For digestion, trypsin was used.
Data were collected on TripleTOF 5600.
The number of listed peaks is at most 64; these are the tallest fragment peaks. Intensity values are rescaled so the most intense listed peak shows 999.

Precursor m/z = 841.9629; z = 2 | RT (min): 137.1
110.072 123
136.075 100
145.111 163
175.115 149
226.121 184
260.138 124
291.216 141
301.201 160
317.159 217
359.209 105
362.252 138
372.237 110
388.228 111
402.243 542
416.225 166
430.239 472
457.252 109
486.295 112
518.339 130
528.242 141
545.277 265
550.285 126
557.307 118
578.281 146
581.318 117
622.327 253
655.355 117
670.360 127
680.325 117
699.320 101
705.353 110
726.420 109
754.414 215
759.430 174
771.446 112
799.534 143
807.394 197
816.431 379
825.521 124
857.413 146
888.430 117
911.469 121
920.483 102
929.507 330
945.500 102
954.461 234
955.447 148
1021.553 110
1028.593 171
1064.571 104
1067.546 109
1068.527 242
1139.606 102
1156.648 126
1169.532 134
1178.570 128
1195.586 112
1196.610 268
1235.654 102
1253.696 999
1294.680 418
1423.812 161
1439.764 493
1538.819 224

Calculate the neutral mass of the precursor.
Multiplying (m/z − 1.00728) by 2 gives a neutral mass of 1681.911 Da.

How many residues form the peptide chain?
Peptide length = 14 residues.

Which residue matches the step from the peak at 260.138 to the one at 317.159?
The residue matching the gap of 57.021 is glycine (G), residue mass 57.021.

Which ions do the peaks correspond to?
y1 at 175.12, b1 at 260.14, b2 at 317.16, a3 at 402.24, b3 at 430.24, y4 at 545.28, b5 at 655.36, b6 at 754.41, y6 at 759.43, y7 at 816.43, y8 at 929.51, y9 at 1028.59, y10-NH3 at 1139.61, y10 at 1156.65, y11 at 1253.70, y13 at 1423.81

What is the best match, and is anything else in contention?
(+144.10)-DGLPQVLGTIPSWR (prob. 99%)